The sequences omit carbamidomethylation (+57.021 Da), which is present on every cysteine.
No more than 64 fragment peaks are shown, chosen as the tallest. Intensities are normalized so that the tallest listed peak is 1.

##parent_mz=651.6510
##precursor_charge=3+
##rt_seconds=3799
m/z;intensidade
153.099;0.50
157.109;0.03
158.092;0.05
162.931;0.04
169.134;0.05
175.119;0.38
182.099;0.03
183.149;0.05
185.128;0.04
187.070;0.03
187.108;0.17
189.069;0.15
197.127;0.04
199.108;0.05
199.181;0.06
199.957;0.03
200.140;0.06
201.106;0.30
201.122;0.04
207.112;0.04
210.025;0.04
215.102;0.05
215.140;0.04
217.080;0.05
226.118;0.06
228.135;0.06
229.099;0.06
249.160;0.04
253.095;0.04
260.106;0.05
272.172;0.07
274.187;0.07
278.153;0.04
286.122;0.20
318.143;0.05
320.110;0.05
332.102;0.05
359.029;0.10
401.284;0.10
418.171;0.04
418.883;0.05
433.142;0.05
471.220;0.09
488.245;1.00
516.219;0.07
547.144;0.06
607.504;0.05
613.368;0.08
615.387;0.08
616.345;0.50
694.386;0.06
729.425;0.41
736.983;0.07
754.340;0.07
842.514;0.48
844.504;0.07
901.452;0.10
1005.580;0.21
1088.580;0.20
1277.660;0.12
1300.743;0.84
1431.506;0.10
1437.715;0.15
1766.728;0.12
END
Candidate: PMGMVCGNTYLLKPSER (confidence 99%)
Mods: only the fixed ones
Chemical formula: C83H137N23O25S3
Monoisotopic mass: 1951.9318 Da
Intensity explained: 51%
Bond coverage: 10 of 16
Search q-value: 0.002
Measured neutral mass: 1951.931 Da
Order taken from the database: P1-M2, M4-V5, G7-T9, P14-E16
What each peak is:
- 488.245: y4
- 616.345: y5
- 842.514: y7
- 729.425: y6
- 175.119: y1
- 201.106: a2
- 1005.580: y8
- 286.122: b3
- 1437.715: y12
- 189.069: MG internal
- 1277.660: y11
- 471.220: y4-NH3
- 229.099: b2
- 332.102: CGN internal
- 320.110: MGM internal
- 260.106: VC internal
- 158.092: y1-NH3
- 217.080: SE internal
- 157.109: y1-H2O

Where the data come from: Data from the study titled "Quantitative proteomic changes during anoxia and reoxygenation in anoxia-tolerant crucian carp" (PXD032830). Experimental condition: organism: Carassius carassius. Proteolysis: trypsin. The experiment used Q Exactive as its mass spectrometer.